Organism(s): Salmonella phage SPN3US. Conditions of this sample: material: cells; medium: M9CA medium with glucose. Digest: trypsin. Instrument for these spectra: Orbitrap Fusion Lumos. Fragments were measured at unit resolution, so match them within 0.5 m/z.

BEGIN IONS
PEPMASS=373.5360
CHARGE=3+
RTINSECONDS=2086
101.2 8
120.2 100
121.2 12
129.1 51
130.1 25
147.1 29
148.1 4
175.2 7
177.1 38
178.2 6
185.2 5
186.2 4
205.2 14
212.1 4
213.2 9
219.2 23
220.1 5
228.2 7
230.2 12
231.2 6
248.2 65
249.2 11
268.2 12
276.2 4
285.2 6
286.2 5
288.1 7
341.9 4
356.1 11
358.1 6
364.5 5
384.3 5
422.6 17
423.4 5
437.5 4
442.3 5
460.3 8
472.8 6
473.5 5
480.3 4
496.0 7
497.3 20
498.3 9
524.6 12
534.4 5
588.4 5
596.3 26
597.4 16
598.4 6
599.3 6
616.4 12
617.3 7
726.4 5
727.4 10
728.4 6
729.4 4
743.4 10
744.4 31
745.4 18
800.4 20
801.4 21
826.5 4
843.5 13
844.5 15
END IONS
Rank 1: AGFVQRPDTK (prob. 99%)
Theoretical neutral mass: 1117.5880 Da; Error: -1.6 ppm; Intensity explained: 48%; Backbone bonds with an ion: 8 of 9; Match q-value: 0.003; Protein match: Uncharacterized protein (SPN3US_0181, G5DES4); Precursor neutral mass: 1117.586 Da; Residues the ladder does not order: P7-D8
Fragment assignments:
120.2: imm. F
129.1: b2 or y1-H2O
147.1: y1
230.2: y2-H2O
248.2: y2
276.2: b3
422.6: y7²⁺
442.3: y4-H2O
460.3: y4
496.0: y8²⁺
524.6: y9²⁺
616.4: y5
726.4: y6-H2O
727.4: y6-NH3
728.4: y6-NH3 iso1
744.4: y6
745.4: y6 iso1
826.5: y7-NH3
843.5: y7